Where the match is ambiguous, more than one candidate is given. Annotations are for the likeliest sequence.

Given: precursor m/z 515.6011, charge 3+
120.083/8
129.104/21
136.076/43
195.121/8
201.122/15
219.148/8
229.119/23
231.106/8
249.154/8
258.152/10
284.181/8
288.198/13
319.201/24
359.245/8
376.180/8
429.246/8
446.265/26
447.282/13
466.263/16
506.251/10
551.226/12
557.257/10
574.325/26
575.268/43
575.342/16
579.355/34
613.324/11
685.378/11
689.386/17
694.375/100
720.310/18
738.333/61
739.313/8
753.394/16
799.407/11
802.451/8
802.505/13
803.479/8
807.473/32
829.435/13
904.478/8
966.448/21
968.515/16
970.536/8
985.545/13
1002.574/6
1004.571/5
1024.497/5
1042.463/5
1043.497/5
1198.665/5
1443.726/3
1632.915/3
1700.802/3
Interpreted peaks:
  319.201 y3
  466.263 y4
  579.355 y5
  694.375 y6
  807.473 y7
  970.536 y8
  258.152 b2
  575.268 b5
  738.333 b6
  966.448 b8
  129.104 y1-H2O
  201.122 y2-NH3
  557.257 b5-H2O
  720.310 b6-H2O
  229.119 LD internal
  120.083 imm F
  136.076 imm Y
Sequences that fit:
1) KESETYLDLFTAK: firm, 99%
Chemical formula: C70H109N15O24
Calculated mass: 1543.7770 Da
Precursor error: +2.9 ppm
Matched intensity: 57%
Bond coverage: 7 of 12
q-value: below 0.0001
Stretches of unproven order: K1-E2, S3-T5, T11-K13

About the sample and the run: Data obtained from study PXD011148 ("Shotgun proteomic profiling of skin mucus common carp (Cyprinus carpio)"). The biological material was derived from Cyprinus carpio. The study examines how common carp skin mucus proteins change after exposure to the ciliate parasite Ichthyophthirius multifiliis. Fish were exposed by cohabitation with naturally infected gourami, and their skin mucus was sampled at 1 and 9 days post-exposure, alongside non-exposed controls (3 fish per group). Sample details: material: skin mucus; treatment: Ichthyophthirius multifiliis exposure by cohabitation; time: 1 day post-exposure; group: exposed 1 day. Enzyme used for proteolysis: trypsin. Data were collected on TripleTOF 5600.